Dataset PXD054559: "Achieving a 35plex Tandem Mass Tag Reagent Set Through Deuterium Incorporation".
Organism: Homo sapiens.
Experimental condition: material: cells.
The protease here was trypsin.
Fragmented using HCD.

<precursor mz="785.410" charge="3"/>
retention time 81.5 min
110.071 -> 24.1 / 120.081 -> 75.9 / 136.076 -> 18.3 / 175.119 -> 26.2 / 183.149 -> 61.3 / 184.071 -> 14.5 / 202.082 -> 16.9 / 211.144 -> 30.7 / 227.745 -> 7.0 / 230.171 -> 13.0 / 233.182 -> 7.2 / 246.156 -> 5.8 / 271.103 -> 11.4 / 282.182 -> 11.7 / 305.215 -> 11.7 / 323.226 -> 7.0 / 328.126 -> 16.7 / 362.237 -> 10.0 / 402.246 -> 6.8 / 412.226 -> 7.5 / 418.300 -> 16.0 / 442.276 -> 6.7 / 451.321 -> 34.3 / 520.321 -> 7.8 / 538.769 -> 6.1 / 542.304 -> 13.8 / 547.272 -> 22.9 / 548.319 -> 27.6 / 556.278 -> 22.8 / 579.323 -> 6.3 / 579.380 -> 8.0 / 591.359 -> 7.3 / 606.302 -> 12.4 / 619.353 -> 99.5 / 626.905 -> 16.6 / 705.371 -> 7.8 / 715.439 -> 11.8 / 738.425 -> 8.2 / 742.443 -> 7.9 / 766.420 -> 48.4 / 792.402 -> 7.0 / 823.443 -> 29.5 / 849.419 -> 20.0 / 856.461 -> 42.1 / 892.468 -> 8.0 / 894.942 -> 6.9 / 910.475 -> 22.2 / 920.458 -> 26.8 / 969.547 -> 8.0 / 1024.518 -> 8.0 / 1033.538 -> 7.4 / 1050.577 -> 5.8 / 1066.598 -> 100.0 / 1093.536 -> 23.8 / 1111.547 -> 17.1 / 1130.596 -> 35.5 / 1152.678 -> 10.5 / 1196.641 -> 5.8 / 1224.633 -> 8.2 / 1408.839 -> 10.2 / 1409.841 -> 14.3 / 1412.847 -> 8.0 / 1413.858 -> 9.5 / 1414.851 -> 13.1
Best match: [TMTpro]-GWAFGSNSLPIAGSVGM[Oxidation]GVAR
Match confidence: 0.90
PTMs: a TMTpro tag on the N-terminus and oxidation on M17 | Chemical formula: C98[13C]7H165N27[15N]2O30S | Calculated mass: 2353.2173 Da | Explained intensity: 71% | Cleavages seen: 18 of 20 | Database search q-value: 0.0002 | Protein's organism: Homo sapiens | Residues the ladder does not order: G16-M17, G18-V19
Peak identities:
110.071 -> 24.1 ? / 120.081 -> 75.9 F immonium / 136.076 -> 18.3 ? / 175.119 -> 26.2 y1 / 183.149 -> 61.3 int. LP-CO / 184.071 -> 14.5 int. SN-H2O / 202.082 -> 16.9 int. SN / 211.144 -> 30.7 int. LP / 227.745 -> 7.0 ? / 230.171 -> 13.0 ? / 233.182 -> 7.2 ? / 246.156 -> 5.8 y2 / 271.103 -> 11.4 ? / 282.182 -> 11.7 int. PIA / 305.215 -> 11.7 whole tag / 323.226 -> 7.0 ? / 328.126 -> 16.7 ? / 362.237 -> 10.0 b1 / 402.246 -> 6.8 y4 / 412.226 -> 7.5 ? / 418.300 -> 16.0 ? / 442.276 -> 6.7 ? / 451.321 -> 34.3 ? / 520.321 -> 7.8 a2 / 538.769 -> 6.1 ? / 542.304 -> 13.8 y6-CH4SO / 547.272 -> 22.9 ? / 548.319 -> 27.6 b2 / 556.278 -> 22.8 ? / 579.323 -> 6.3 ? / 579.380 -> 8.0 ? / 591.359 -> 7.3 a3 / 606.302 -> 12.4 y6 / 619.353 -> 99.5 b3 / 626.905 -> 16.6 ? / 705.371 -> 7.8 y7 / 715.439 -> 11.8 ? / 738.425 -> 8.2 a4 / 742.443 -> 7.9 ? / 766.420 -> 48.4 b4 / 792.402 -> 7.0 y8 / 823.443 -> 29.5 b5 / 849.419 -> 20.0 y9 / 856.461 -> 42.1 y10-CH4SO / 892.468 -> 8.0 b6-H2O / 894.942 -> 6.9 ? / 910.475 -> 22.2 b6 / 920.458 -> 26.8 y10 / 969.547 -> 8.0 y11-CH4SO / 1024.518 -> 8.0 b7 / 1033.538 -> 7.4 y11 / 1050.577 -> 5.8 ? / 1066.598 -> 100.0 y12-CH4SO / 1093.536 -> 23.8 b8-H2O / 1111.547 -> 17.1 b8 / 1130.596 -> 35.5 y12 / 1152.678 -> 10.5 ? / 1196.641 -> 5.8 a9 / 1224.633 -> 8.2 b9 / 1408.839 -> 10.2 ? / 1409.841 -> 14.3 ? / 1412.847 -> 8.0 ? / 1413.858 -> 9.5 ? / 1414.851 -> 13.1 ?